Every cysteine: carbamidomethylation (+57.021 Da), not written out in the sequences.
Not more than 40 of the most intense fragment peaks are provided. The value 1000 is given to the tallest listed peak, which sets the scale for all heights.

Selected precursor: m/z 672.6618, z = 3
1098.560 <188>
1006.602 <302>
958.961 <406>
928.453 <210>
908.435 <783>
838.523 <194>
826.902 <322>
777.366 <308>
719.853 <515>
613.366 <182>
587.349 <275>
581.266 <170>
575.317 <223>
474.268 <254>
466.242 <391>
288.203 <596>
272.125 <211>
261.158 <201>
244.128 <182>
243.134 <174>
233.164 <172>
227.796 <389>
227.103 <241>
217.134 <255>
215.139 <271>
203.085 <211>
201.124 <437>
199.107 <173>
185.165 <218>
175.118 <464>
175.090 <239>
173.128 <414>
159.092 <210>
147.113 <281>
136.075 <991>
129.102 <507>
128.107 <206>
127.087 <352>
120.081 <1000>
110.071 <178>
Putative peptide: VTYVDFLAYDILDQYR with a sodium ion in place of a proton (+21.982 Da); the site is not settled [fairly confident, 90%]
Identified fragments: 120.081 -> Imm-F; 136.075 -> Imm-Y; 908.435 -> y14++; 719.853 -> y11++; 175.118 -> y1+; 201.124 -> b2+; 173.128 -> a2+; 958.961 -> y15++; 466.242 -> y3+; 826.902 -> y13++; 777.366 -> y12++; 261.158 -> int. FL; 233.164 -> int. FL-CO; 581.266 -> y4+

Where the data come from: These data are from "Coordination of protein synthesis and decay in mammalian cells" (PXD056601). The material is from Mus musculus. Proteolysis was carried out with trypsin. MS instrument: Orbitrap Exploris 480 | fragmentation: HCD.